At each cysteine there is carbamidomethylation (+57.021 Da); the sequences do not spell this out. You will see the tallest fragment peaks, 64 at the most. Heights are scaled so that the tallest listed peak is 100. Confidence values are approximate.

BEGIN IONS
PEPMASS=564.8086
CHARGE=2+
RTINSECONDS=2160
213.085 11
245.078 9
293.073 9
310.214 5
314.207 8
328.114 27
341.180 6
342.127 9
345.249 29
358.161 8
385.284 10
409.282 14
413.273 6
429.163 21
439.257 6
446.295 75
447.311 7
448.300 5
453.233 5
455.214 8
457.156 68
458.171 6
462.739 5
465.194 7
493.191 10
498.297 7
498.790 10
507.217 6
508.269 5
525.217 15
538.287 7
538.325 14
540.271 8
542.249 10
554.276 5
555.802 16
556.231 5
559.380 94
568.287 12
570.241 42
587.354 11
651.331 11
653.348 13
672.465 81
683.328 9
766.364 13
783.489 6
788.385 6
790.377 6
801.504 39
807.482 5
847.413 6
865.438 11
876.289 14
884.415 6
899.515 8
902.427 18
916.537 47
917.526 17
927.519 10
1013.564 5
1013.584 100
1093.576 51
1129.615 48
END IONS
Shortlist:
1. DPDEIITVVK | 99%
Modified residues: none | Molecular formula: C50H85N11O18 | Theoretical neutral mass: 1127.6074 Da | Mass error: -4.2 ppm | Intensity explained: 66% | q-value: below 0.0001 | From protein: NADP-dependent malic enzyme (CCNA_03663, A0A0H3CFK2) | Position in protein: 125-134 | Measured neutral mass: 1127.603 Da | Stretches of unproven order: V8-K10
Labelled peaks:
mz,ion
213.09,b2
245.08,DE internal
314.21,ITV internal
328.11,b3
342.13,PDE internal
345.25,y3
358.16,DEI internal
413.27,ITVV internal
429.16,a4
446.30,y4
455.21,PDEI internal
457.16,b4
498.30,y9-H2O^2+
498.79,y9-NH3^2+
542.25,a5
555.80,p-H2O^2+
559.38,y5
570.24,b5
672.47,y6
683.33,b6
766.36,b7-H2O
783.49,y7-H2O
801.50,y7
865.44,b8-H2O
899.52,y8-NH3
916.54,y8
1013.58,y9

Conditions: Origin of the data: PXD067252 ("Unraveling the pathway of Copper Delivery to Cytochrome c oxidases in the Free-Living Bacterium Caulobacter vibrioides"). The sample originates from Caulobacter vibrioides NA1000. Sample details: strain: NA1000; material: whole cells. Enzyme used for proteolysis: trypsin. Analysis was carried out on timsTOF Pro.